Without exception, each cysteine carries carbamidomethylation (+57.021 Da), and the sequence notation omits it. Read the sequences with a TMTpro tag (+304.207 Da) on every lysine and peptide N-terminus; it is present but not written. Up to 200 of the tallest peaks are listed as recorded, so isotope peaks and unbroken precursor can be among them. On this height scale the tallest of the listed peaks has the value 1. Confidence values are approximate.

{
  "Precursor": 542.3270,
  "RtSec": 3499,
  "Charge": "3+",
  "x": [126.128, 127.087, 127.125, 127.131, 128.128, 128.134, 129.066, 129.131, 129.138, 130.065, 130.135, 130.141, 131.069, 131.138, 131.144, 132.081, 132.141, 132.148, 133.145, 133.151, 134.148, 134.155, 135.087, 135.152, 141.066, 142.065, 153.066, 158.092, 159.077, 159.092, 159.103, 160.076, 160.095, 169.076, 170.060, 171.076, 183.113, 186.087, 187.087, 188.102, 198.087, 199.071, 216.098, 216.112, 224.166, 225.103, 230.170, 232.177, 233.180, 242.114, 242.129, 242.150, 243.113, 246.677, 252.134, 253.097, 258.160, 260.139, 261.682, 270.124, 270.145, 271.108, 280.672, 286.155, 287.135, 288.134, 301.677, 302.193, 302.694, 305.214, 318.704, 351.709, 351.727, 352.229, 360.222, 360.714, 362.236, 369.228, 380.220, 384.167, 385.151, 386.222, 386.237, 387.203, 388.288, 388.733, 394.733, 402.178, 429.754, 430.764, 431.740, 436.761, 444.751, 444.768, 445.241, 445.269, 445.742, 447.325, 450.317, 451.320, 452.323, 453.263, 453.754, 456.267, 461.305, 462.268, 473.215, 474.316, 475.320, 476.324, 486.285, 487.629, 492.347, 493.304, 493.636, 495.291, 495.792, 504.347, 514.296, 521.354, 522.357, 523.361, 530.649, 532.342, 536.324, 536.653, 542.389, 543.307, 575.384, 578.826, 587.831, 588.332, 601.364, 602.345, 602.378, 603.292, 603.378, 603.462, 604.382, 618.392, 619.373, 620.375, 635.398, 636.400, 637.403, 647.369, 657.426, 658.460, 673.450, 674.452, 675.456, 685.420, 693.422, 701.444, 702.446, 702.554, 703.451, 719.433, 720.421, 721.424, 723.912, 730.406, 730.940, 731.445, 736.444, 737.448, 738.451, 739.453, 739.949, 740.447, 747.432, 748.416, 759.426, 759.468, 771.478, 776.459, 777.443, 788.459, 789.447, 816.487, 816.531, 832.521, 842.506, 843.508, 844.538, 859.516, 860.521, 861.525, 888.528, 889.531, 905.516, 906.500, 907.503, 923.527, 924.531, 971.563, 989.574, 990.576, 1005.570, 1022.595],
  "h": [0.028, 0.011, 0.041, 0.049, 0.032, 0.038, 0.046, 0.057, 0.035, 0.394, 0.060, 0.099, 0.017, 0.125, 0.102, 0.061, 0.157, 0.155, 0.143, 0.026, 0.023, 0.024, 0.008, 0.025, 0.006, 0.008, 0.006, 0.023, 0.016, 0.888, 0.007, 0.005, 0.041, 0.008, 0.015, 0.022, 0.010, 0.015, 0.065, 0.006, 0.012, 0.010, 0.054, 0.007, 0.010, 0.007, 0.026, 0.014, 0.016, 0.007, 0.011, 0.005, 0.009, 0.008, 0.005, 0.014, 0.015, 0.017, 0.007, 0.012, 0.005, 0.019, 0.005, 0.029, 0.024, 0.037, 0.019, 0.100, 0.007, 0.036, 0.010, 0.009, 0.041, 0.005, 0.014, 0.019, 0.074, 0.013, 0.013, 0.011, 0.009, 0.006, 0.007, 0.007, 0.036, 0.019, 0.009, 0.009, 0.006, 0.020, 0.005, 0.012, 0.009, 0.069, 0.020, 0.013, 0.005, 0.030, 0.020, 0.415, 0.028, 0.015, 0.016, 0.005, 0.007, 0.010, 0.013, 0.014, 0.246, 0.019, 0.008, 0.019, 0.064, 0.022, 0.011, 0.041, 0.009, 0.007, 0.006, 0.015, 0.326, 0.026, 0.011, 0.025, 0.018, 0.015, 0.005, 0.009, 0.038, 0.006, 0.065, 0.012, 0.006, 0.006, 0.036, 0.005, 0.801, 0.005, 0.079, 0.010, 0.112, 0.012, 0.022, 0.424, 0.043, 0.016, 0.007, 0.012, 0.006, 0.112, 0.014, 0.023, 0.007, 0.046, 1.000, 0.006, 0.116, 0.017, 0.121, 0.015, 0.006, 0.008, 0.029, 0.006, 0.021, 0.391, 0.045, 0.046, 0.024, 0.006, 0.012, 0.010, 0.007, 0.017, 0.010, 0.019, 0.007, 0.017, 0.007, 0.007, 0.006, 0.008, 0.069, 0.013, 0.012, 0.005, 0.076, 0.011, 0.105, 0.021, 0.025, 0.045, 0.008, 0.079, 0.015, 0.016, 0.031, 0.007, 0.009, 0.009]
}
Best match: GIQVWTNAK
Match confidence: 99%
Elemental formula: C62[13C]14H123N15[15N]4O19; Bonds covered: 8 of 8; Precursor neutral mass: 1623.959 Da
Peaks accounted for: 451.320 = y1, 522.357 = y2, 261.682 = y2++, 636.400 = y3, 318.704 = y3++, 737.448 = y4, 369.228 = y4++, 923.527 = y5, 462.268 = y5++, 1022.595 = y6, 362.236 = b1, 475.320 = b2, 603.378 = b3, 702.446 = b4, 888.528 = b5, 989.574 = b6, 504.347 = y2-H2O, 618.392 = y3-H2O, 619.373 = y3-NH3, 719.433 = y4-H2O, 720.421 = y4-NH3, 360.222 = y4-H2O++, 360.714 = y4-NH3++, 905.516 = y5-H2O, 906.500 = y5-NH3, 453.263 = y5-H2O++, 453.754 = y5-NH3++, 1005.570 = y6-NH3, 685.420 = b4-NH3, 971.563 = b6-H2O, 447.325 = a2, 575.384 = a3, 674.452 = a4, 536.324 = prec-H2O+++, 158.092 = int NA-CO, 186.087 = int NA, 188.102 = int TN-CO, 198.087 = int TN-H2O, 216.098 = int TN, 242.150 = int IQ, 258.160 = int VW-CO, 260.139 = int WT-CO, 270.124 = int WT-H2O, 286.155 = int VW, 287.135 = int TNA, 288.134 = int WT, 384.167 = int WTN-H2O, 387.203 = int VWT, 402.178 = int WTN, 473.215 = int WTNA, 159.092 = imm W, 305.214 = intact tag, 126.128 = tag reporter, 127.125 = tag reporter, 127.131 = tag reporter, 128.128 = tag reporter, 128.134 = tag reporter, 129.131 = tag reporter, 129.138 = tag reporter, 130.135 = tag reporter, 130.141 = tag reporter, 131.138 = tag reporter, 131.144 = tag reporter, 132.141 = tag reporter, 132.148 = tag reporter, 133.145 = tag reporter, 133.151 = tag reporter, 134.148 = tag reporter, 134.155 = tag reporter, 135.152 = tag reporter, 160.095 = imm W iso1, 452.323 = y1 iso1, 476.324 = b2 iso1, 523.361 = y2 iso1, 536.653 = prec-H2O+++ iso1, 604.382 = b3 iso1, 620.375 = y3-NH3 iso1, 637.403 = y3 iso1, 675.456 = a4 iso1, 703.451 = b4 iso1, 721.424 = y4-NH3 iso1, 738.451 = y4 iso1, 889.531 = b5 iso1, 907.503 = y5-NH3 iso1, 924.531 = y5 iso1, 990.576 = b6 iso1

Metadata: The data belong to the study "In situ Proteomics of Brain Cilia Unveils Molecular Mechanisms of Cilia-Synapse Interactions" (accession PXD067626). Biological source: Mus musculus. Experimental condition: extract: streptavidin-enriched biotinylated proteins; fraction: fraction 11. Protein cleavage by trypsin. Fragmentation by HCD.